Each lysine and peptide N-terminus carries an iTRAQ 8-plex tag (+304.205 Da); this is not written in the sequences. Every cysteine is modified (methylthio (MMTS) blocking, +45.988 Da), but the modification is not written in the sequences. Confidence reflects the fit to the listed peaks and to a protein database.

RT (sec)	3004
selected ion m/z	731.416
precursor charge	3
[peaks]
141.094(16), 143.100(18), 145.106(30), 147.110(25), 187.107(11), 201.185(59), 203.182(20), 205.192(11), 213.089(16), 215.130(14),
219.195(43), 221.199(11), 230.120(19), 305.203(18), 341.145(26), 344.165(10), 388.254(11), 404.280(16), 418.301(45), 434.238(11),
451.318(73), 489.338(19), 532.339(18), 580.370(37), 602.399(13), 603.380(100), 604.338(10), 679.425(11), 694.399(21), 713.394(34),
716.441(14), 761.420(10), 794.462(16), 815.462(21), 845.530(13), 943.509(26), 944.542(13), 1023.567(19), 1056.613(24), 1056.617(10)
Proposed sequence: IANPDQLLTQDVEK (confidence 99%)
Elemental formula: C82[13C]14H162N24[15N]2O31; Calculated mass: 2191.2310 Da; Explained intensity: 46%; Bonds covered: 11 of 13; Taxon: Homo sapiens; Neutral mass: 2191.226 Da
Annotation: {"603.380": "b3", "451.318": "y1", "418.301": "b1", "580.370": "y2", "943.509": "b6", "341.145": "int PDQ", "1056.613": "b7", "815.462": "b5", "489.338": "b2", "1023.567": "y6", "213.089": "int PD", "794.462": "y4", "679.425": "y3"}

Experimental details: Sample origin: Homo sapiens. Recorded for this sample: strain: Calu-3; material: cells. Proteolytic enzyme: trypsin. The instrument in this experiment was TripleTOF 5600.